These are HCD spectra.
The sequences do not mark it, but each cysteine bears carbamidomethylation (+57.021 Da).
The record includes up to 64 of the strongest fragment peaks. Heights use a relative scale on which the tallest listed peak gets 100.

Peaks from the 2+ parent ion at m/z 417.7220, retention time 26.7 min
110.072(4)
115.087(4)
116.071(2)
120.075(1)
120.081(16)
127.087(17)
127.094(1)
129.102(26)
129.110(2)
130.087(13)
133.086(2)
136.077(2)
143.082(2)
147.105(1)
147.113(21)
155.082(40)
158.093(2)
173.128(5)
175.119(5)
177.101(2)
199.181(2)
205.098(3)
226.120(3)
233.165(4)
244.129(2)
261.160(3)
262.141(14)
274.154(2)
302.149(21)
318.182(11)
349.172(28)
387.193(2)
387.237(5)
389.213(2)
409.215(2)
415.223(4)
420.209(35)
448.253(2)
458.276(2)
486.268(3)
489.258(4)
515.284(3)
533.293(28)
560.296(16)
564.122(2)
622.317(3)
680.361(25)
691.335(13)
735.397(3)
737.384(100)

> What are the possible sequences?
PGFLASDK
Conf.: 0.99

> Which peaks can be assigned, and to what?
120.081 = imm(F) | 127.087 = a2 | 129.102 = y1-18 | 130.087 = y1-17 | 147.113 = y1 | 155.082 = b2 | 177.101 = int(GF-28) | 205.098 = int(GF) | 233.165 = int(FL-28) | 244.129 = y2-18 | 261.160 = int(FL) | 262.141 = y2 | 274.154 = a3 | 302.149 = b3 | 318.182 = int(GFL) | 349.172 = y3 | 420.209 = y4 | 458.276 = a5 | 486.268 = b5 | 515.284 = y5-18 | 533.293 = y5 | 680.361 = y6 | 737.384 = y7